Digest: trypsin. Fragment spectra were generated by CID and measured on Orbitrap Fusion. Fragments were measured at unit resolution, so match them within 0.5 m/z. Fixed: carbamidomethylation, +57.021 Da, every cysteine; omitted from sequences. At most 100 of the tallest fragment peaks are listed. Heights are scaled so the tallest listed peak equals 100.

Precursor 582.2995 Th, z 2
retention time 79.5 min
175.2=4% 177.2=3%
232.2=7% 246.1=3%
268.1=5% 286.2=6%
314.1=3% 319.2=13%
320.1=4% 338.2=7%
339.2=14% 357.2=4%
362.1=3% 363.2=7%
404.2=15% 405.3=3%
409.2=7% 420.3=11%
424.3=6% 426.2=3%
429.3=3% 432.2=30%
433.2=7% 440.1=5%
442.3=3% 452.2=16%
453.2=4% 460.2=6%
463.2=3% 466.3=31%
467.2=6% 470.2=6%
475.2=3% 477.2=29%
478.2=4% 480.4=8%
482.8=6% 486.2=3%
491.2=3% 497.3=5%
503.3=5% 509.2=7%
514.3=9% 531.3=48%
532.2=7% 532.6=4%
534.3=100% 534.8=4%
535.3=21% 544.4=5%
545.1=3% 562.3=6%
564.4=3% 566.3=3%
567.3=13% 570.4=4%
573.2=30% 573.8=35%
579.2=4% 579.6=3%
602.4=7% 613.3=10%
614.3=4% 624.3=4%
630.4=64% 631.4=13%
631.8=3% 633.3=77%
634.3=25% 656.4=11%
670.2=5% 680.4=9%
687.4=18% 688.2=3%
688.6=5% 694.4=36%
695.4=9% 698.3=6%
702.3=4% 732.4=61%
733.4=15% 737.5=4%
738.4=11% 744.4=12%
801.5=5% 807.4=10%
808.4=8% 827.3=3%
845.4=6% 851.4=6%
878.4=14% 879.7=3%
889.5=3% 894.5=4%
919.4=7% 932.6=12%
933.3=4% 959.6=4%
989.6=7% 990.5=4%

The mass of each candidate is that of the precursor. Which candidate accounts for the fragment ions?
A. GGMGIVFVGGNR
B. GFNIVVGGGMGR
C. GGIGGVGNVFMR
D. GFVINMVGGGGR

Candidate B. b and y ions matched: 4 for A, 20 for B, 6 for C and 8 for D.

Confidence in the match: secure
Labelled peaks: y6 at 534.3 | y7 at 633.3 | b6 at 630.4 | y8 at 732.4 | b5 at 531.3 | b4 at 432.2 | parent-H2O^2 at 573.2 | y5 at 477.2 | y7+i at 634.3 | b7 at 687.4 | a4 at 404.2 | y8+i at 733.4 | b6+i at 631.4 | b3 at 319.2 | b10 at 932.6 | b8 at 744.4 | y4 at 420.3 | b6-NH3 at 613.3 | b5-NH3 at 514.3 | b4+i at 433.2 | b11 at 989.6 | y3 at 363.2 | y2 at 232.2 | b5+i at 532.2 | y9 at 845.4 | y5-NH3 at 460.2 | a5 at 503.3 | b9 at 801.5 | y1 at 175.2 | b6-NH3+i at 614.3 | b11+i at 990.5 | y10 at 959.6 | y5+i at 478.2 | b7+i at 688.2 | a2 at 177.2